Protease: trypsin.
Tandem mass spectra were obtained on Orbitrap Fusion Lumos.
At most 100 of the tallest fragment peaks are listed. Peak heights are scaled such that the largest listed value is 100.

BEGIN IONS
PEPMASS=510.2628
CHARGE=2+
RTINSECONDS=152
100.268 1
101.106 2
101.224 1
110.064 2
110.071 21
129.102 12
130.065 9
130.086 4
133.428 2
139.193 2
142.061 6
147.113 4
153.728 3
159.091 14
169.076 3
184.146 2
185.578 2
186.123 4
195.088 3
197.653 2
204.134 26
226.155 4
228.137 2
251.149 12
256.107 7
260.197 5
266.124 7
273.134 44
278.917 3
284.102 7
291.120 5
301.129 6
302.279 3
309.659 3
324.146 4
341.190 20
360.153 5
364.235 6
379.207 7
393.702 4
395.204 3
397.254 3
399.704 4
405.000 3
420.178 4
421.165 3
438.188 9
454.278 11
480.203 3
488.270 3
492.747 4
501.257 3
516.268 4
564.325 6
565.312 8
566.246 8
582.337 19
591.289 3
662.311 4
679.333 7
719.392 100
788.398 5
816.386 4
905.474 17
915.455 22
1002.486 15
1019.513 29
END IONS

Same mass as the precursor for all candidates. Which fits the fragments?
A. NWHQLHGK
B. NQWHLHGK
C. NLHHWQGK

Answer: A
Count of matched b and y ions: 12 for A, 8 for B and 5 for C.

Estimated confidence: 99%
Fragment matches: imm K at 101.106; imm H at 110.071; y(1)-H2O at 129.102; y(1)-NH3 at 130.086; y(1) at 147.113; imm W at 159.091; y(2)-H2O at 186.123; internal HG at 195.088; y(2) at 204.134; internal LH at 251.149; internal HQ at 266.124; a(2) at 273.134; b(2)-NH3 at 284.102; b(2) at 301.129; internal WH at 324.146; y(3) at 341.190; internal HQL at 379.207; b(3)-H2O at 420.178; b(3)-NH3 at 421.165; b(3) at 438.188; y(4) at 454.278; parent-H2O^2 at 501.257; internal HQLH at 516.268; y(5)-NH3 at 565.312; b(4) at 566.246; y(5) at 582.337; b(5)-NH3 at 662.311; b(5) at 679.333; y(6) at 719.392; a(6) at 788.398; b(6) at 816.386; y(7) at 905.474; parent at 1019.513